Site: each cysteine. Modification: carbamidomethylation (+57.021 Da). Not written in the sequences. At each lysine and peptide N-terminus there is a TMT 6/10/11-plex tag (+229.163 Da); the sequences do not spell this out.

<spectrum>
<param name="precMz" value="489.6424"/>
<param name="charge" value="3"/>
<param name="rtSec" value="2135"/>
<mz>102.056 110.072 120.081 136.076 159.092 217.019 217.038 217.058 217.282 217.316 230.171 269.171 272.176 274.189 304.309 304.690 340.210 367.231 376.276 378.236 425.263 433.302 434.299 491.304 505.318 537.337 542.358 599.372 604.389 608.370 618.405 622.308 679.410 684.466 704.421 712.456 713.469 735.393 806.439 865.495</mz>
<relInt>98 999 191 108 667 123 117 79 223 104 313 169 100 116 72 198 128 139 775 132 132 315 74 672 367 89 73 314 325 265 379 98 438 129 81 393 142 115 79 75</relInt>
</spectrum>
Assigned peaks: 102.056 imm E; 110.072 imm H; 230.171 tag ion; 376.276 y1; 378.236 y4^2; 425.263 b6^2; 505.318 y2; 599.372 b4; 618.405 y3; 684.466 a5; 712.456 b5
Assignment: QLAGLHLEK
Match confidence: 0.99
Modifications: only the fixed ones
Formula: C61[13C]8H117N15[15N]2O17
Precursor mass error: +2.1 ppm
Matched intensity: 43%
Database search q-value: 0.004
Source protein: Selenoprotein N (Selenon, F1LTZ2)
Protein positions: 475-483
Species: Rattus norvegicus
Order not fixed by the main ion series: Q1-G4
Looks chimeric with: HLGAAWIDK, charge 3, m/z 490.30; its peaks: 491.304 y2; 537.337 b3; 604.389 y3; 608.370 b4; 679.410 b5; 865.495 b6

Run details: This one is from Rattus norvegicus. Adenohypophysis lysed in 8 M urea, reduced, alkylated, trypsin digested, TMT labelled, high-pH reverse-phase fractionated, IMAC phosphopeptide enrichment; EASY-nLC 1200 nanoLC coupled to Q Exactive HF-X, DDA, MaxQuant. Sample details: material: adenohypophysis; multiplexed conditions: negative control and GnRH (gonadorelin) treated. The protease here was trypsin. Fragmentation was done with HCD.